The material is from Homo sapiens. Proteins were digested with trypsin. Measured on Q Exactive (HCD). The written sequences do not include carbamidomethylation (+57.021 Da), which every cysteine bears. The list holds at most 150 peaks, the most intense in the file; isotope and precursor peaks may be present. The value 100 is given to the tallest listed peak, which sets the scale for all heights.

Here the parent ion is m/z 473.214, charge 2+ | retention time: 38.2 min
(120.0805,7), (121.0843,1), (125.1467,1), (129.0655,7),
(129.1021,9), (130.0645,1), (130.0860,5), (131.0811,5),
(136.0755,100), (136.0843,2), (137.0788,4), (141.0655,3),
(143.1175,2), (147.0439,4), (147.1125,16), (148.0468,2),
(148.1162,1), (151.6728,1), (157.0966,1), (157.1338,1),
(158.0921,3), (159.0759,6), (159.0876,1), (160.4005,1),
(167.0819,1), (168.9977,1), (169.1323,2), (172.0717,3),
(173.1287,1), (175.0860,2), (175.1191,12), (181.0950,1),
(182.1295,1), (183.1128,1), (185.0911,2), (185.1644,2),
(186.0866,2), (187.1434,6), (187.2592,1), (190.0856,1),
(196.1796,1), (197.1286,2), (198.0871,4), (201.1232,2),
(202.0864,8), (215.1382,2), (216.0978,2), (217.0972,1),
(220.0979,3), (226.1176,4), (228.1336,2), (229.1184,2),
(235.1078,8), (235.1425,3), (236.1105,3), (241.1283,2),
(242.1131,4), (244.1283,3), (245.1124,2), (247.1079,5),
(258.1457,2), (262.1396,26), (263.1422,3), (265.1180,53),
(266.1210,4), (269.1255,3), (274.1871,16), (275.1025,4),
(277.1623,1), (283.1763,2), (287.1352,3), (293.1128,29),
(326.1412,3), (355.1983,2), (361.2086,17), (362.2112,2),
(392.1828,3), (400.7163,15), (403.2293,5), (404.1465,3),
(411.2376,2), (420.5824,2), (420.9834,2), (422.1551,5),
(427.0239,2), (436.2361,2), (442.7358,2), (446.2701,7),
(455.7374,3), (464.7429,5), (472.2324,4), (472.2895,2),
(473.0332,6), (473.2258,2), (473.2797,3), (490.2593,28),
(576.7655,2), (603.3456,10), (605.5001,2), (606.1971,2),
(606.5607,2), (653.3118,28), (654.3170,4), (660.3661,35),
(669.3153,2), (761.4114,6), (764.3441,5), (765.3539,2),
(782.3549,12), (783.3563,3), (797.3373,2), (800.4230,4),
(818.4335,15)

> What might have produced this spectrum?
1. YEYEVDK, probability 99%

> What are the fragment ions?
| m/z | ion |
|---|---|
| 129.1021 | y1-H2O |
| 130.0860 | y1-NH3 |
| 136.0755 | imm. Y |
| 137.0788 | imm. Y 13C |
| 147.1125 | y1 |
| 148.1162 | y1 13C |
| 201.1232 | internal-EV-CO |
| 229.1184 | internal-EV |
| 244.1283 | y2-H2O |
| 245.1124 | y2-NH3 |
| 262.1396 | y2 |
| 263.1422 | y2 13C |
| 265.1180 | a2 |
| 266.1210 | a2 13C |
| 275.1025 | b2-H2O |
| 293.1128 | b2 |
| 361.2086 | y3 |
| 362.2112 | y3 13C |
| 392.1828 | internal-YEV |
| 404.1465 | internal-EYE-H2O |
| 422.1551 | internal-EYE |
| 653.3118 | y5 |
| 654.3170 | y5 13C |
| 764.3441 | y6-H2O |
| 765.3539 | y6-H2O 13C |
| 782.3549 | y6 |
| 783.3563 | y6 13C |
Another precursor seems to contribute: GAGTGLSEVR (2+, m/z 473.75): b2 129.0655, y1 175.1191, b3 186.0866, y2 274.1871, b4 287.1352, y3 403.2293, y4 490.2593, y5 603.3456, y6 660.3661, y7 761.4114, y8 818.4335